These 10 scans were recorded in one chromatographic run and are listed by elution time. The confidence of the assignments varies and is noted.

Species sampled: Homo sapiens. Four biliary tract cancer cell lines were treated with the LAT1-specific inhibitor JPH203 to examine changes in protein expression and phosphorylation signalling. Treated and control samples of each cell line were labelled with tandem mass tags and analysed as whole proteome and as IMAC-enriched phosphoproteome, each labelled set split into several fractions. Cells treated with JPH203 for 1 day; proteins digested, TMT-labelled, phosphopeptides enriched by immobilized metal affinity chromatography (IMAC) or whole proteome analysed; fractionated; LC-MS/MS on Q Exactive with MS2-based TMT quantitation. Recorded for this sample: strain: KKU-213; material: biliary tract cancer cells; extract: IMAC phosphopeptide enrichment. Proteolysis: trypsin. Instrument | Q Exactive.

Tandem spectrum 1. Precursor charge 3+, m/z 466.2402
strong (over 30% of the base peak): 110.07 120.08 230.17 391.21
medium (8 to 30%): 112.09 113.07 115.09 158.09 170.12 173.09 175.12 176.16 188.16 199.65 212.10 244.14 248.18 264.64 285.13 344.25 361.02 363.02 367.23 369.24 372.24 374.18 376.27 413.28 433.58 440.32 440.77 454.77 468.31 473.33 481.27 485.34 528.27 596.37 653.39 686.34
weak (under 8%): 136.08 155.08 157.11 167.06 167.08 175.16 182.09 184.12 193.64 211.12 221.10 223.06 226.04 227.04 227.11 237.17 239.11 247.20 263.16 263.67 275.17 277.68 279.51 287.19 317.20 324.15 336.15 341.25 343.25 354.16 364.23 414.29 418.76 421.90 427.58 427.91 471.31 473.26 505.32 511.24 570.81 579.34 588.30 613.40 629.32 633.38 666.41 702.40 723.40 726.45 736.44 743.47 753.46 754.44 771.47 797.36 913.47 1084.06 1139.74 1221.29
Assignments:
ion	m/z
y1	175.12
b1^2+	193.64
b2	485.34
b3	613.40
b5	771.47
b6^2+	454.77
y1-18	157.11
y1-17	158.09
y2-98	244.14
y3-98	391.21
y4-98	528.27
y4-98^2+	264.64
y5-98	629.32
y6-98	686.34
y8-98	913.47
b2-17	468.31
b3-17	596.37
b4-17	653.39
b5-18	753.46
b5-17	754.44
a5	743.47
p-98^3+	433.58
imm(H)	110.07
imm(R-17)	112.09
imm(F)	120.08
cleaved tag	230.17
Rank 1: [TMT6plex]-RVQGTHFS[Phospho]R, confident
Protein: Nuclear protein MDM1 (MDM1, Q8TC05)

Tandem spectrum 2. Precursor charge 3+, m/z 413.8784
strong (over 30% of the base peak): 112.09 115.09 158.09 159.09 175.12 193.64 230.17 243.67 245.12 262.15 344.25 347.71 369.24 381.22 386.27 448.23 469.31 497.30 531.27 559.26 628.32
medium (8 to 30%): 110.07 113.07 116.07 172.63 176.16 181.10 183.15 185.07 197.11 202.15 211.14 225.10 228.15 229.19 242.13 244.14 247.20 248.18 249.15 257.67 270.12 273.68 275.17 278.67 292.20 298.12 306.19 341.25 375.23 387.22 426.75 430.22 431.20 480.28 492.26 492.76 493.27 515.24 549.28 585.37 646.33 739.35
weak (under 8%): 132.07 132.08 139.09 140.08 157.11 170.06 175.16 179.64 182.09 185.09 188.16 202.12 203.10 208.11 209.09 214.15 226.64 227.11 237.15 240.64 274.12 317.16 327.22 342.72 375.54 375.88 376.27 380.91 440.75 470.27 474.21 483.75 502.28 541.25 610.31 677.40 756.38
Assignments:
ion	m/z
y1	175.12
y2	262.15
y3	448.23
b1	386.27
b1^2+	193.64
b2^2+	257.67
b3^2+	306.19
y1-18	157.11
y1-17	158.09
y2-18	244.14
y2-17	245.12
y3-18	430.22
y3-17	431.20
y4-98	531.27
y5-98	628.32
y6-98	756.38
b2-17	497.30
b2-17^2+	249.15
b4-98^2+	347.71
b5-98^2+	440.75
p-98^3+	381.22
internal WS	274.12
imm(R-17)	112.09
imm(W)	159.09
cleaved tag	230.17
Rank 1: [TMT6plex]-RQPT[Phospho]WSR, confident
Protein: Tyrosine-protein phosphatase non-receptor type 14 (PTPN14, Q15678)

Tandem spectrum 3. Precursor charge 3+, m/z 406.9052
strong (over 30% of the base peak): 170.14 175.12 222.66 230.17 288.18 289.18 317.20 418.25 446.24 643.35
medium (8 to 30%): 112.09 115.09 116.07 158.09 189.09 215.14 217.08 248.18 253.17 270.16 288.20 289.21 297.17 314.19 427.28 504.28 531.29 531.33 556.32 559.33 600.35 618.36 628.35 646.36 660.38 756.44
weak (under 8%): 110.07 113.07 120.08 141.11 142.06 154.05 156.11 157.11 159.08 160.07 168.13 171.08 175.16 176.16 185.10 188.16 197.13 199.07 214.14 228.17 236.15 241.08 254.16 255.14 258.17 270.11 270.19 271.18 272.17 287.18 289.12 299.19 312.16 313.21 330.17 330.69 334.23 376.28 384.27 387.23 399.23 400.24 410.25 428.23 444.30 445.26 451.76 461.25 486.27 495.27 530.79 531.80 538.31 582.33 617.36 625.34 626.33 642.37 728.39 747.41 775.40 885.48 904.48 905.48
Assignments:
ion	m/z
y1	175.12
y3	444.30
y3^2+	222.66
y4^2+	287.18
y5	660.38
y5^2+	330.69
y6^2+	387.23
y7^2+	451.76
b1	317.20
b2	446.24
b3	559.33
b4	646.36
b5	775.40
y1-18	157.11
y1-17	158.09
y2-18	313.21
y2-17	314.19
y3-17	427.28
y3-17^2+	214.14
y4-17	556.32
y5-18	642.37
y5-17	643.35
y6-17	756.44
y7-17	885.48
b2-18	428.23
b4-18	628.35
a1	289.21
a2	418.25
a3	531.33
a5	747.41
internal SE-28	189.09
internal SE-18	199.07
internal SE	217.08
internal LR	270.19
internal EIS-18	312.16
internal EIS	330.17
internal ELR	399.23
internal SELR	486.27
imm(R-17)	112.09
cleaved tag	230.17
Rank 1: [TMT6plex]-SEISELRR, fairly confident

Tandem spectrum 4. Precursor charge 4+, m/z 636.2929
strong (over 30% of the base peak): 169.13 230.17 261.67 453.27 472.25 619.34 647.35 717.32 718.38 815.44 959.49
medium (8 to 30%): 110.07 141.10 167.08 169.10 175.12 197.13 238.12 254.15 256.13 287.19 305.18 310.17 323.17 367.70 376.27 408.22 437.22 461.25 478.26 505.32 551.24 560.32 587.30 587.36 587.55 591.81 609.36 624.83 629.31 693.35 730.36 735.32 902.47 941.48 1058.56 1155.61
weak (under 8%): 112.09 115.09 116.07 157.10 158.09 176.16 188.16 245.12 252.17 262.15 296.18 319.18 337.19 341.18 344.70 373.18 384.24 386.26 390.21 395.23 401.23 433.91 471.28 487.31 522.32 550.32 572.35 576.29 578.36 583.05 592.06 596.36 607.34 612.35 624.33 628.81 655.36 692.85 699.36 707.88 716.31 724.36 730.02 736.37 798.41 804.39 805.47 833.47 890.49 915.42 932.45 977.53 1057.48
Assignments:
ion	m/z
y1	376.27
y2	505.32
b5^2+	437.22
b7^2+	699.36
y2-18	487.31
y5-98	804.39
y6-98	932.45
b3-17	612.35
b6-17^2+	607.34
b8-98^2+	707.88
imm(R-17)	112.09
cleaved tag	230.17
Rank 1: [TMT6plex]-WGREDK[TMT6plex]S[Phospho]DQS[Phospho]DDEK[TMT6plex], fairly confident
Protein: RNA polymerase-associated protein LEO1 (LEO1, Q8WVC0)

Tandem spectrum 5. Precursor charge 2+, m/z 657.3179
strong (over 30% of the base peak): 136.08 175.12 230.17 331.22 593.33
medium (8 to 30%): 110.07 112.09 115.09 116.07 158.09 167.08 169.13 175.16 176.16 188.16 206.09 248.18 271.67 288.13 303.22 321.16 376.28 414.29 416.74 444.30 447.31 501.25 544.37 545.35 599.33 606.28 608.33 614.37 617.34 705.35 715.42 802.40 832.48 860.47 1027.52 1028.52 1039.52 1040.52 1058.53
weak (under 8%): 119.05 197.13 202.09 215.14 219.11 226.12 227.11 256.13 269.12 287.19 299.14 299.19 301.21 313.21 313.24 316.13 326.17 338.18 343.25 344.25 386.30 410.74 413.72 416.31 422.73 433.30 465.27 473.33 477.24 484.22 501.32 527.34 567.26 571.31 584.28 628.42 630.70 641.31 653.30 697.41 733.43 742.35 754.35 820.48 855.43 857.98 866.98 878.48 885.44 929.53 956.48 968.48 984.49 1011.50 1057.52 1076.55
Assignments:
ion	m/z
y1	175.12
y2	338.18
y3	501.25
b1	331.22
b2	444.30
b3	545.35
y1-17	158.09
y2-17	321.16
y3-17	484.22
y4-98	584.28
y7-98	885.44
b3-18	527.34
b4-18	614.37
b5-98	715.42
b6-98	878.48
a1	303.22
a2	416.31
p-98^2+	608.33
imm(R-17)	112.09
imm(Y)	136.08
cleaved tag	230.17
Rank 1: [TMT6plex]-TITST[Phospho]YYR, leaning; alternatively [TMT6plex]-TITS[Phospho]TYYR, doubtful
The doubt is over which residue is modified.
Protein: Ras-related protein Rab-35 (RAB35, Q15286)

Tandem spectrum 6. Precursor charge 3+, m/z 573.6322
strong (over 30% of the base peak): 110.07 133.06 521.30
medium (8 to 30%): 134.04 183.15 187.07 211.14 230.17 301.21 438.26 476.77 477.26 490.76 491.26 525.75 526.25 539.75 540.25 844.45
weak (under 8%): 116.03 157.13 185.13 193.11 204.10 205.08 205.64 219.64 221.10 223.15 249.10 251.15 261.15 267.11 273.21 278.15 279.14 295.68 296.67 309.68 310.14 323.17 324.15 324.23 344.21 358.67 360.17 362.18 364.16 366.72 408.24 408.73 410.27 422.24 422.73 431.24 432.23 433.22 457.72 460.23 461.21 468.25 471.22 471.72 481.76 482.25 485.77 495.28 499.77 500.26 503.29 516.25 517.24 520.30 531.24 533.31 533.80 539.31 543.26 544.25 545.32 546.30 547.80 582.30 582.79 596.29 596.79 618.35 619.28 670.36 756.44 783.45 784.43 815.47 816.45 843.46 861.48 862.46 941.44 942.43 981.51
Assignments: no ion series assigned
Rank 1: no reliable match

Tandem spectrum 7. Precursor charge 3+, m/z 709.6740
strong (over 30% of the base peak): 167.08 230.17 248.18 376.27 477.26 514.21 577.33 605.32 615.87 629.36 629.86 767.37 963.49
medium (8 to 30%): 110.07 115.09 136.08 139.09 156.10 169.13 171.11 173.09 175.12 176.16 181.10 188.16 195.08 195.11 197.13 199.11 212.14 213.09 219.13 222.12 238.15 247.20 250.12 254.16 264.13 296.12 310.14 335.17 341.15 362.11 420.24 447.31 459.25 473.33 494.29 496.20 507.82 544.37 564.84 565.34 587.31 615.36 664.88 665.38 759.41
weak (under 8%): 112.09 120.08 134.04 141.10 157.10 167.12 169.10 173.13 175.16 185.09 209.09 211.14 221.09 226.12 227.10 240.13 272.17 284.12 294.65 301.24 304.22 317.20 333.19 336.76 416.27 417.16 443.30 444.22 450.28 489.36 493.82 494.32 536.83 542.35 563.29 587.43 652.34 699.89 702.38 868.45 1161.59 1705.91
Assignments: no ion series assigned
Rank 1: unassigned

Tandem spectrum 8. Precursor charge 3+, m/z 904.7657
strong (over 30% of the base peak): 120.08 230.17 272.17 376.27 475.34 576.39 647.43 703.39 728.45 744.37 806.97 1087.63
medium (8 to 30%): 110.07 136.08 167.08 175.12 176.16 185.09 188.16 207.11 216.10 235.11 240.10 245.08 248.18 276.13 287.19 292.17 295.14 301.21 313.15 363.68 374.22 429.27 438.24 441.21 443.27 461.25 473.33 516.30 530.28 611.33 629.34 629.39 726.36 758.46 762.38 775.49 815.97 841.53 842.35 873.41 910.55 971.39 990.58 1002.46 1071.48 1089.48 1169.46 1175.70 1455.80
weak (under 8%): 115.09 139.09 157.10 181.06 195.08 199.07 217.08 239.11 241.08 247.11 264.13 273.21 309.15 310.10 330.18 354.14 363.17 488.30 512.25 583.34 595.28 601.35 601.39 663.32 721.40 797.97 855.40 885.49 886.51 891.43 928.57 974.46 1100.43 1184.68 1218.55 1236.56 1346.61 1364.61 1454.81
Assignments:
ion	m/z
y1	376.27
y2	475.34
y3	576.39
y4	647.43
y5	775.49
y7	990.58
y8	1087.63
b1	287.19
b2	374.22
b3	461.25
b6	842.35
b7	971.39
b8	1100.43
y5-17	758.46
y6-17	886.51
y6-18^2+	443.27
b4-98	530.28
b6-98	744.37
b7-98	873.41
b8-98	1002.46
b9-98	1089.48
b9-18	1169.46
b10-98	1236.56
b11-98	1364.61
internal PS-28	157.10
internal PS-18	167.08
internal PS	185.09
internal ES-18	199.07
internal SF-28	207.11
internal SQ	216.10
internal ES	217.08
internal SF	235.11
internal DE	245.08
internal FQ	276.13
internal PSQ-18	295.14
internal PSQ	313.15
internal SFQ	363.17
internal PSQQ	441.21
internal PSQQA	512.25
imm(F)	120.08
imm(Y)	136.08
cleaved tag	230.17
Rank 1: [TMT6plex]-GSSS[Phospho]VDEESFQYPSQQATVK[TMT6plex], fairly confident; alternatively [TMT6plex]-GSS[Phospho]SVDEESFQYPSQQATVK[TMT6plex], doubtful
The doubt is over which residue is modified.
Protein: HMG domain-containing protein 4 (HMGXB4, Q9UGU5)

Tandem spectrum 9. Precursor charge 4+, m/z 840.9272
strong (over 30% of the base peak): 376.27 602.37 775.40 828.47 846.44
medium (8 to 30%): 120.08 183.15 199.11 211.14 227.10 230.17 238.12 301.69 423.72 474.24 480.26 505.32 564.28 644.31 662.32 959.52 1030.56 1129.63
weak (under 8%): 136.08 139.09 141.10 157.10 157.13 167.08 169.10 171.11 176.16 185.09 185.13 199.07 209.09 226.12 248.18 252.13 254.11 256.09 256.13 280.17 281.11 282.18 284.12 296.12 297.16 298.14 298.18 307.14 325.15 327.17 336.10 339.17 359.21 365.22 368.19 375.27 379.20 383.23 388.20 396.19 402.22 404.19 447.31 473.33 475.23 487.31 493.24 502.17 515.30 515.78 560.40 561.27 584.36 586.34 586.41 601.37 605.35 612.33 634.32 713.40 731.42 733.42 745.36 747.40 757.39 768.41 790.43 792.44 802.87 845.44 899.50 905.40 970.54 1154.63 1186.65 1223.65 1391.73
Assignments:
ion	m/z
y1	376.27
y2	505.32
y3	602.37
y3^2+	301.69
y5	828.47
y6	899.50
y7	970.54
y9	1154.63
y12^2+	745.36
b1	359.21
b2	474.24
b3	561.27
b4	662.32
b5	775.40
b6	846.44
b7	959.52
b8	1030.56
b9	1129.63
b10	1186.65
y2-18	487.31
y3-18	584.36
y4-18	713.40
y10-98	1223.65
y10-98^2+	612.33
y12-98	1391.73
b4-18	644.31
b5-18	757.39
a4	634.32
internal PA-28	141.10
internal VG	157.10
internal LA-28	157.13
internal SP-18	167.08
internal PA	169.10
internal AV	171.11
internal PL-28	183.15
internal SP	185.09
internal LA	185.13
internal TP	199.11
internal PE-18	209.09
internal PL	211.14
internal PE	227.10
internal PSA-18	238.12
internal PSA	256.13
internal SPL-18	280.17
internal PLA	282.18
internal APE	298.14
internal SPL	298.18
internal PSAA	327.17
internal PAS[Phospho]	336.10
internal PLAT	383.23
cleaved tag	230.17
Rank 1: [TMT6plex]-EDSTLALAVGSESPLATPAS[Phospho]PSAAPEPEK[TMT6plex], fairly confident
Protein: Uncharacterized protein KIAA1671 (KIAA1671, Q9BY89)

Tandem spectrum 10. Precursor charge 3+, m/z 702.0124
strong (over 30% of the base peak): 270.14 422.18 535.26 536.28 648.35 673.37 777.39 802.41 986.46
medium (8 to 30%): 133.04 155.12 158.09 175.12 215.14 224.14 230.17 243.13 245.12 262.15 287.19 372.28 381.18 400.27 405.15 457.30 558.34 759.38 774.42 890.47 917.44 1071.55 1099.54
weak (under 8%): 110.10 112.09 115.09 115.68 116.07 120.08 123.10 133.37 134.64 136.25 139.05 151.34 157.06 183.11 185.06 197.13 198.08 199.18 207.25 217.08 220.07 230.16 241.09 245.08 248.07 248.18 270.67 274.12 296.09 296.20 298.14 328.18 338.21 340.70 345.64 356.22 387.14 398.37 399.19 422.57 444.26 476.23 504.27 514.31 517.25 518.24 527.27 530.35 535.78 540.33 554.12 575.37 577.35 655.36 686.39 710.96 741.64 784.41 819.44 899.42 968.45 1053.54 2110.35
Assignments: no ion series assigned
Rank 1: none found